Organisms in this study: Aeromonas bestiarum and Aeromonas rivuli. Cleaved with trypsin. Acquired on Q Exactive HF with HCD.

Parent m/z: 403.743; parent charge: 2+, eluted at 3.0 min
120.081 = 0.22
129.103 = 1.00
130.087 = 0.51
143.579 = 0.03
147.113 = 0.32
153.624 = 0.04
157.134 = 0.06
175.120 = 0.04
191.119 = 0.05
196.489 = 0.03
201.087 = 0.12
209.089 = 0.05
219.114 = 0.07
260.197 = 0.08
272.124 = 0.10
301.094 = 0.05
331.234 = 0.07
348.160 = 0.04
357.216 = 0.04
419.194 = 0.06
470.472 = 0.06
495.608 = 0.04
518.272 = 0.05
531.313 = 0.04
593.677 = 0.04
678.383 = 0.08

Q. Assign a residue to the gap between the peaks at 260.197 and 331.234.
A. For a gap of 71.037, the match is alanine (A), with residue mass 71.037.

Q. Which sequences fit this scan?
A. KFAEAIK (99%)

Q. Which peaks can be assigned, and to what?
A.
- F immonium, 120.08
- y1-H2O, 129.10
- y1-NH3, 130.09
- y1, 147.11
- internal FA-CO, 191.12
- internal AE, 201.09
- internal FA, 219.11
- y2, 260.20
- internal AEA, 272.12
- y3, 331.23
- internal FAEA, 419.19
- y5, 531.31
- y6, 678.38

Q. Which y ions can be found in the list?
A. y1, y2, y3, y5 and y6.

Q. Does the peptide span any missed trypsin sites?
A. 1, on the C-terminal side of K1.

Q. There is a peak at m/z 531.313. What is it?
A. The ion y5 accounts for m/z 531.313: the last 5 residues (AEAIK), charge 1+.